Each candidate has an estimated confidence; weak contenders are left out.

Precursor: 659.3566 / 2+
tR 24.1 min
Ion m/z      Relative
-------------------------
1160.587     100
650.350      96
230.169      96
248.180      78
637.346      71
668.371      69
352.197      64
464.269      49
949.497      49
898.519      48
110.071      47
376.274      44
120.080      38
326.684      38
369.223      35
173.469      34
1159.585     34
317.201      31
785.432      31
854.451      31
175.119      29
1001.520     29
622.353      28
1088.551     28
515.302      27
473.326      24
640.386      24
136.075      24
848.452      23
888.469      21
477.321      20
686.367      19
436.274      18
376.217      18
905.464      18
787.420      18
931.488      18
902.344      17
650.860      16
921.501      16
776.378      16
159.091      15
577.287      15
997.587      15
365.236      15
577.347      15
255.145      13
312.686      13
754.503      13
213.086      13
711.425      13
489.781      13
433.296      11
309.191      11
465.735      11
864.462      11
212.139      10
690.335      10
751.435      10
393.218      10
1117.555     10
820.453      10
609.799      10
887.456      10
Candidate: (tmt)-SFWPTTPPR [99%]
Molecular formula: C60[13C]4H93N14[15N]O15
Calculated mass: 1316.7080 Da
Intensity explained: 42%
Cleavages seen: 6 of 8
Source protein: NIPSNAP domain-containing protein (CTHT_0010700, G0S0N9)
Protein's organism: Chaetomium thermophilum
Measured neutral mass: 1316.699 Da
Specificity: one end was not made by the enzyme
Order not fixed by the main ion series: P4-T5
Labelled peaks:
| m/z | ion |
|---|---|
| 175.119 | y1+ |
| 369.223 | y3+ |
| 668.371 | y6+ |
| 854.451 | y7+ |
| 1001.520 | y8+ |
| 317.201 | b1+ |
| 464.269 | b2+ |
| 650.350 | b3+ |
| 848.452 | b5+ |
| 949.497 | b6+ |
| 255.145 | y2-NH3+ |
| 352.197 | y3-NH3+ |
| 931.488 | b6-H2O+ |
| 436.274 | a2+ |
| 622.353 | a3+ |
| 820.453 | a5+ |
| 921.501 | a6+ |
| 120.080 | immonium F |
| 159.091 | immonium W |
| 230.169 | intact tag |

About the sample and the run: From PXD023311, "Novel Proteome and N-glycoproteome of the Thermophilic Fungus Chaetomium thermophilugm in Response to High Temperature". The sample was prepared from Thermochaetoides thermophila. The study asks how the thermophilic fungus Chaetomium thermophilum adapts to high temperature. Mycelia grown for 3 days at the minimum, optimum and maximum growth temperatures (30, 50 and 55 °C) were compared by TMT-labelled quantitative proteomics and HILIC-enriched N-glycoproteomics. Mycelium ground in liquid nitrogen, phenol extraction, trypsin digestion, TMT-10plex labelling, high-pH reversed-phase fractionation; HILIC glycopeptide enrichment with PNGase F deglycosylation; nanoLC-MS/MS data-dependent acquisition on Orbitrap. Protein digestion was performed with trypsin. Instrument: Q Exactive Plus, HCD.